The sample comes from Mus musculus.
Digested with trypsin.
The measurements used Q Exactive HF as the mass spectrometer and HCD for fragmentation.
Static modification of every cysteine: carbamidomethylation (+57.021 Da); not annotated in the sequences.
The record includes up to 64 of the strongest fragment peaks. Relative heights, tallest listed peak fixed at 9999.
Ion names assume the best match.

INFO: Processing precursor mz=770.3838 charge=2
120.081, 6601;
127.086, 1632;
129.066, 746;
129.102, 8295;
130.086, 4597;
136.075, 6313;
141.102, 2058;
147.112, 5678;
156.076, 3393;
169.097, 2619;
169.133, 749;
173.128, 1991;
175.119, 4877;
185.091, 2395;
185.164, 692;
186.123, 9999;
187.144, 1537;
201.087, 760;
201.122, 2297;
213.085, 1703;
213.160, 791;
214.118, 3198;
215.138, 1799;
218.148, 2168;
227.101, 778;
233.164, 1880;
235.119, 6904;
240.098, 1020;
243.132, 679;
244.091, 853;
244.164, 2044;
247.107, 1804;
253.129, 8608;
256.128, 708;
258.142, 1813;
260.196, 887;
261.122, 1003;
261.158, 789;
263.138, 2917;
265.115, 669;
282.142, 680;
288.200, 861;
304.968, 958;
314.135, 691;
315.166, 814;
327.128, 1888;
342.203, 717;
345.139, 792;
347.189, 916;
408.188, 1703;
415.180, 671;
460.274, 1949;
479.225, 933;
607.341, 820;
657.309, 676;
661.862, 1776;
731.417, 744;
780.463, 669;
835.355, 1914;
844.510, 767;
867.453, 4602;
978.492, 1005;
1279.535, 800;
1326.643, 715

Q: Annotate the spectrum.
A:
147.112 y_1 +K
218.148 y_2 +A
347.189 y_3 +E
460.274 y_4 +I
607.341 y_5 +F
867.453 y_7 +PY
1326.643 y_11
214.118 b_2 +NV
315.166 b_3 +T
129.102 y_1-H2O
130.086 y_1-NH3
201.122 y_2-NH3
978.492 y_8-NH3
186.123 a_2
408.188 int. PYF
120.081 immonium F
136.075 immonium Y

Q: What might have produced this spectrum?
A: NVTTEQPYFIEAK (firm)

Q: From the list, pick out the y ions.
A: y1, y2, y3, y4, y5, y7 and y11.

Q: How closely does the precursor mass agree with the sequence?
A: Theoretical m/z = 770.3881, thus error = -5.6 ppm.